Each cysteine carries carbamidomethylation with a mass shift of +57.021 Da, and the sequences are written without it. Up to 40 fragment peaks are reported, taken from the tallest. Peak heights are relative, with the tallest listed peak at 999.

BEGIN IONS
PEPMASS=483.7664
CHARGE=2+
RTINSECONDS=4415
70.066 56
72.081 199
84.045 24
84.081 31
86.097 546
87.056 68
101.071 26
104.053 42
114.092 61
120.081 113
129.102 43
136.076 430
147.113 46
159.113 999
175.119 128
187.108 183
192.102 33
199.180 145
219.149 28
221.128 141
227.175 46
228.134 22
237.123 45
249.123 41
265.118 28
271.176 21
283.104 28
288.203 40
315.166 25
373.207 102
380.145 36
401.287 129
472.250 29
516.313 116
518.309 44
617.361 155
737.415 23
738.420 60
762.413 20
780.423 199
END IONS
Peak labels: 72.081 (Imm-V); 86.097 (Imm-L/I); 136.076 (Imm-Y); 159.113 (a2); 175.119 (y1); 187.108 (b2); 199.180 (internal LI-CO); 227.175 (internal LI); 237.123 (internal YT-CO); 265.118 (internal YT); 271.176 (y2-NH3); 288.203 (y2); 380.145 (internal YTD); 401.287 (y3); 516.313 (y4); 617.361 (y5); 762.413 (y6-H2O); 780.423 (y6)
Potential peptides:
- SVYTDLIR	0.99
Modifications: none
Chemical formula: C43H71N11O14
Calculated mass: 965.5182 Da
Precursor error: +0.1 ppm
Matched intensity: 76%
Cleavages seen: 6 of 7
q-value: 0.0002
Protein's organism: Dicentrarchus labrax
Observed mass: 965.518 Da

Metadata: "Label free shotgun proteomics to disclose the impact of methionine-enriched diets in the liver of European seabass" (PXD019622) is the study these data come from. Sample species: Dicentrarchus labrax. Recorded for this sample: material: liver; time: 85 days of feeding. Proteins were subjected to digestion with trypsin. Acquisition instrument: Q Exactive.